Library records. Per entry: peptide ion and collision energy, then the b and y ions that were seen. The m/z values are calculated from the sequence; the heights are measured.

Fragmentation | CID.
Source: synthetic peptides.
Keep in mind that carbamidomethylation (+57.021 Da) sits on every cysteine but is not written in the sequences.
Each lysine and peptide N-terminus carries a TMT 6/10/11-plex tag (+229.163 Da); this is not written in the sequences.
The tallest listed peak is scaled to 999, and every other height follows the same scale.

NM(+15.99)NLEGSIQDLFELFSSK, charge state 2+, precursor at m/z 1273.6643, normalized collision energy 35
	376.2757 43 "y1"
	463.3078 87 "y2"
	550.3398 174 "y3"
	697.4082 217 "y4"
	810.4922 217 "y5"
	847.4181 130 "b5"
	939.5349 174 "y6"
	991.4716 43 "b7"
	1028.5436 87 "y16^2"
	1086.6033 261 "y7"
	1104.5557 43 "b8"
	1199.6874 652 "y8"
	1232.6143 999 "b9"
	1314.7142 130 "y9"
	1347.6412 261 "b10"
	1442.7728 174 "y10"
	1460.7252 43 "b11"
	1555.8569 87 "y11"
	1607.7937 43 "b12"
	1642.8889 87 "y12"
	1699.9104 348 "y13"
	1736.8363 87 "b13"
	1828.9530 130 "y14"
	1849.9203 43 "b14"
	1942.0371 43 "y15"
	1996.9888 43 "b15"

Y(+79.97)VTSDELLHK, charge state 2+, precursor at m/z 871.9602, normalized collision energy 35
	376.2757 999 "y1"
	473.1999 719 "b1"
	492.2898 40 "y6^2"
	513.3347 340 "y2"
	572.2683 130 "b2"
	586.3297 50 "y8^2"
	626.4187 170 "y3"
	635.8638 60 "y9^2"
	673.3160 180 "b3"
	684.3259 40 "b9^2"
	739.5027 150 "y4"
	760.3480 40 "b4"
	875.3749 60 "b5"
	983.5723 30 "y6"
	1004.4175 80 "b6"
	1070.6044 60 "y7"
	1117.5016 140 "b7"
	1171.6520 200 "y8"
	1230.5857 210 "b8"
	1270.7205 230 "y9"
	1367.6445 300 "b9"

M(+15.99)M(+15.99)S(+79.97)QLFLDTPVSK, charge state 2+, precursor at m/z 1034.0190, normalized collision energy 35
	376.2757 140 "y1"
	377.2056 110 "b1"
	463.3078 110 "y2"
	524.2410 20 "b2"
	659.4290 340 "y4"
	691.2394 20 "b3"
	760.4766 999 "y5"
	772.4022 20 "y11^2"
	819.2980 30 "b4"
	845.9199 20 "y12^2"
	875.5035 200 "y6"
	932.3820 70 "b5"
	988.5876 260 "y7"
	1079.4504 80 "b6"
	1135.6560 160 "y8"
	1192.5345 90 "b7"
	1248.7401 120 "y9"
	1307.5614 280 "b8"
	1376.7987 80 "y10"
	1408.6091 20 "b9"
	1604.7303 20 "b11"
	1691.7623 20 "b12"

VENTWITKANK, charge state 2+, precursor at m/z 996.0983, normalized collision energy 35
	329.2386 180 "b1"
	376.2757 320 "y1"
	458.2812 360 "b2"
	490.3187 240 "y2"
	510.3343 70 "y5^2"
	561.3558 400 "y3"
	566.8763 50 "y6^2"
	572.3242 460 "b3"
	659.9160 130 "y7^2"
	673.3718 400 "b4"
	710.4398 110 "y8^2"
	715.9240 250 "b8^2"
	751.4426 160 "b9^2"
	767.4613 509 "y9^2"
	808.4641 460 "b10^2"
	831.9826 659 "y10^2"
	859.4511 480 "b5"
	918.6136 989 "y4"
	972.5352 440 "b6"
	1019.6614 999 "y5"
	1073.5829 240 "b7"
	1132.7454 659 "y6"
	1318.8247 500 "y7"
	1419.8724 220 "y8"
	1430.8408 260 "b8"
	1501.8779 240 "b9"
	1533.9153 330 "y9"
	1615.9208 220 "b10"
	1662.9579 330 "y10"

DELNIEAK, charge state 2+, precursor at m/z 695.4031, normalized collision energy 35
	345.1971 709 "b1"
	376.2757 470 "y1"
	402.2448 20 "y5^2"
	447.3128 999 "y2"
	474.2397 649 "b2"
	523.3082 10 "y7^2"
	576.3555 629 "y3"
	587.3238 380 "b3"
	689.4395 190 "y4"
	701.3668 380 "b4"
	803.4824 490 "y5"
	814.4508 450 "b5"
	916.5665 500 "y6"
	943.4934 799 "b6"
	1014.5305 280 "b7"
	1045.6091 619 "y7"

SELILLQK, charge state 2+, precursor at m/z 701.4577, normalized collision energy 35
	317.2022 118 "b1"
	376.2757 431 "y1"
	446.2448 548 "b2"
	504.3343 646 "y2"
	559.3289 783 "b3"
	617.4184 803 "y3"
	672.4130 999 "b4"
	730.5024 920 "y4"
	785.4970 940 "b5"
	843.5865 490 "y5"
	898.5811 529 "b6"
	956.6706 372 "y6"
	1026.6396 235 "b7"
	1085.7131 137 "y7"